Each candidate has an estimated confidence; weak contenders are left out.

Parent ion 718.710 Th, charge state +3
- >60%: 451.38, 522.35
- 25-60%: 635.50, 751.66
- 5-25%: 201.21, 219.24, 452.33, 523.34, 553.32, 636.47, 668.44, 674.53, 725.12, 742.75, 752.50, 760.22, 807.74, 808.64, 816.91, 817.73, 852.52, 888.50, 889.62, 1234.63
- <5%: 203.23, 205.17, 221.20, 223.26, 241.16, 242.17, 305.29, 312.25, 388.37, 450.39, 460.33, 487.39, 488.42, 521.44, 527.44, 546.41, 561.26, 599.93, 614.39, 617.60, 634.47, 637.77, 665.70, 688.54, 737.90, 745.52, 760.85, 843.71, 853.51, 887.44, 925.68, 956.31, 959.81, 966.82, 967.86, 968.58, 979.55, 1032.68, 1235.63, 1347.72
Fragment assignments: {"451.38": "y1", "522.35": "y2", "523.34": "y2 iso1", "553.32": "b2", "635.50": "y3", "636.47": "y3 iso1", "668.44": "b3", "674.53": "b10^2+", "688.54": "y4-H2O", "725.12": "b11^2+", "751.66": "b12-H2O^2+", "807.74": "y5", "816.91": "b13^2+", "888.50": "b5", "889.62": "b5 iso1", "1234.63": "b9", "1235.63": "b9 iso1", "1347.72": "b10"}
Putative peptide: (itraq8)-M(ox)TDGYSGSDLTALAK(itraq8)
Certainty: 99%
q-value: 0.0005
Protein: Spastin (Spast, B2RYN7)
Precursor neutral mass: 2153.108 Da
Order taken from the database: M1-T2, G4-Y5, S6-D9

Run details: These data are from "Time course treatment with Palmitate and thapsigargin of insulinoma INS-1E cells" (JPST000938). organism=Rattus rattus. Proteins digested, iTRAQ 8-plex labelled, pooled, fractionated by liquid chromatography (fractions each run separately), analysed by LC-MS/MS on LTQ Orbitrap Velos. Recorded for this sample: material: INS-1E insulinoma cells; strain: INS-1E. Protease: trypsin. Precursors were fragmented using CID; instrument: LTQ Orbitrap Velos. Fragment masses are of low resolution, good to about 0.5 m/z.